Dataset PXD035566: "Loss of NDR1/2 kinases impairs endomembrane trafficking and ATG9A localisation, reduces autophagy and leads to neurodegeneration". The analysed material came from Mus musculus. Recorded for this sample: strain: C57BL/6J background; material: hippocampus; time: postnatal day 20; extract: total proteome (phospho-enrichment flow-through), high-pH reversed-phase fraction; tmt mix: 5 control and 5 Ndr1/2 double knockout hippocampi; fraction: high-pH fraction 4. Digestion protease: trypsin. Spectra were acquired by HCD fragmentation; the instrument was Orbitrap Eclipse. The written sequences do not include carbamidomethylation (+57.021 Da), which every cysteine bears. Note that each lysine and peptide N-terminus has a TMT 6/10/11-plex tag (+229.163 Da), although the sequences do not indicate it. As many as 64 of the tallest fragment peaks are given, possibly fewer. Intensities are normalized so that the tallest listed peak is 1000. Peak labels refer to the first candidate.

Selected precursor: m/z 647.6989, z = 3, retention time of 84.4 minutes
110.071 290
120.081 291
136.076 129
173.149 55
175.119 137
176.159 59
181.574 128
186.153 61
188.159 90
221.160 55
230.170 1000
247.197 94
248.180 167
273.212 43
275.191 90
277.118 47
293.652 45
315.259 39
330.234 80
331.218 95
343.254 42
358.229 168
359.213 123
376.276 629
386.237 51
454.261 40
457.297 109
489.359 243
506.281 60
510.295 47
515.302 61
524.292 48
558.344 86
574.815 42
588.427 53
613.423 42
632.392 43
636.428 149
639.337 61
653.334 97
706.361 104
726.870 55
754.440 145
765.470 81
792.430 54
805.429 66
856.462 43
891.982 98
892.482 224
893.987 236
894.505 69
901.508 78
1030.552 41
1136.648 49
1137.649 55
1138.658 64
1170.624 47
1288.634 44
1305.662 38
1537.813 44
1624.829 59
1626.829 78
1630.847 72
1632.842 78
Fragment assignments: imm(F) at 120.081, cleaved tag at 230.170, a1 at 330.234, b1 at 358.229, y1 at 376.276, b5(2+) at 386.237, b2 at 457.297, y2 at 489.359, b7(2+) at 524.292, b3 at 558.344, y3 at 636.428, b9(2+) at 653.334, b10(2+) at 726.870, b5-NH3 at 754.440, y4 at 765.470, y11(2+) at 792.430, y5 at 894.505, b6-NH3 at 901.508, b7-NH3 at 1030.552, y7 at 1170.624, b9-NH3 at 1288.634, b9 at 1305.662
Top candidate: QVTGRFEEEFIK, 0.99
Formula: C83[13C]8H143N19[15N]2O25
Monoisotopic mass: 1940.0773 Da
Error: -1.3 ppm
Source protein: Sorting nexin-9 (Snx9, Q91VH2)
Species: Mus musculus